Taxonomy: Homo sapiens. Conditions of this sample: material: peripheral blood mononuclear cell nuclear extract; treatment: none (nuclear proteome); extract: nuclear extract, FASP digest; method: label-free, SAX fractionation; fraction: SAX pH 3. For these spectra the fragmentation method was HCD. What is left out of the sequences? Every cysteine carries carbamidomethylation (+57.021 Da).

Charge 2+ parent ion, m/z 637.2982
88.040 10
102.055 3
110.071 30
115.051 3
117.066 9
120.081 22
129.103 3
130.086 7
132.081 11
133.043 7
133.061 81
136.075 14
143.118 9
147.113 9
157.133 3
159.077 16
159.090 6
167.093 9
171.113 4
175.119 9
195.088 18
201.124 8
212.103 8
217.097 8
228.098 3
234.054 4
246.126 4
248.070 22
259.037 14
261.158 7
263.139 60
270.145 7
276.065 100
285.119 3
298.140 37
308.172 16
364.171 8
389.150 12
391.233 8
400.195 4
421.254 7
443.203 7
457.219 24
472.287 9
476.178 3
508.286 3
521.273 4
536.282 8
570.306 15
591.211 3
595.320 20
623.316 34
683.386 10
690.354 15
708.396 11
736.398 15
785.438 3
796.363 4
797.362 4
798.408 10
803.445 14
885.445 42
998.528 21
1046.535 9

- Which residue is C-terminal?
  Phenylalanine, i.e. F.

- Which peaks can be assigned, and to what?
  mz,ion
263.139,y2
400.195,y3
457.219,y4
570.306,y5
683.386,y6
798.408,y7
885.445,y8
998.528,y9
276.065,b2
389.150,b3
476.178,b4
591.211,b5
88.040,a1
248.070,a2
143.118,internal LG-CO
167.093,internal GH-CO
171.113,internal LG
195.088,internal GH
201.124,internal LS
308.172,internal LGH
421.254,internal LLGH
110.071,H immonium
120.081,F immonium
133.043,C(cam) immonium

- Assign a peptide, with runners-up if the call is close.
  DCLSDLLGHPF
Estimated confidence: 0.99

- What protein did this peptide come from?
  2-5A-dependent ribonuclease (RNASEL, Q05823), residues 575 to 585.